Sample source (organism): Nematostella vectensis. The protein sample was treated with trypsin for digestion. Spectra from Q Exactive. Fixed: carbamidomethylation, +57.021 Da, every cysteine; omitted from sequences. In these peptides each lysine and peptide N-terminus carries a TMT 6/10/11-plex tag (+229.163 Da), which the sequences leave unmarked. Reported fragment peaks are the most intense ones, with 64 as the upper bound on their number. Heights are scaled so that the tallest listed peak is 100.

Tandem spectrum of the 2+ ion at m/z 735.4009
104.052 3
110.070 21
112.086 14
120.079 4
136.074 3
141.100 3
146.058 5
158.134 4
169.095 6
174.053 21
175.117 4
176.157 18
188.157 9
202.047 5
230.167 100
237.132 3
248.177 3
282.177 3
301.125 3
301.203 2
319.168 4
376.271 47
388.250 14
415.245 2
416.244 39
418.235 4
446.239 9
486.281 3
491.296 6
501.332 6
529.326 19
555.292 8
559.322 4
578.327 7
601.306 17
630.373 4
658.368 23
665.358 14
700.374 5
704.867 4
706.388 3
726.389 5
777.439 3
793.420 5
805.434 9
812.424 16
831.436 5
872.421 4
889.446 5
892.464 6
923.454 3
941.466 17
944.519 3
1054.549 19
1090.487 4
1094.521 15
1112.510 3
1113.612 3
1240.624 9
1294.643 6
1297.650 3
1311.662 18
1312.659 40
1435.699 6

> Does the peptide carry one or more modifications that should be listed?
No, there is none to report.

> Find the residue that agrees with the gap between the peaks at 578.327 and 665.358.
gap=87.031; residue=serine (S); residue mass=87.032

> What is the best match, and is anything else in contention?
#1 WIEFSSDK: confident

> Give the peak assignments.
mz,ion
230.167,intact tag
376.271,y1
416.244,b1
658.368,b3
529.326,b2
1054.549,y7
941.466,y6
812.424,y5
1094.521,b7
388.250,a1
665.358,y4
805.434,b4
578.327,y3
892.464,b5
501.332,a2
491.296,y2
726.389,precursor-H2O++
120.079,imm(F)
630.373,a3
923.454,y6-H2O
777.439,a4

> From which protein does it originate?
VWFA domain-containing protein (NEMVEDRAFT_v1g245710, A7SJN0), residues 221 to 228.

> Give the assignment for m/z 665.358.
The ion y4 gives the peak at m/z 665.358; it corresponds to the last 4 residues (SSDK), charge 1+.

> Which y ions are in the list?
y1, y2, y3, y4, y5, y6 and y7.

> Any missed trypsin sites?
No missed cleavages.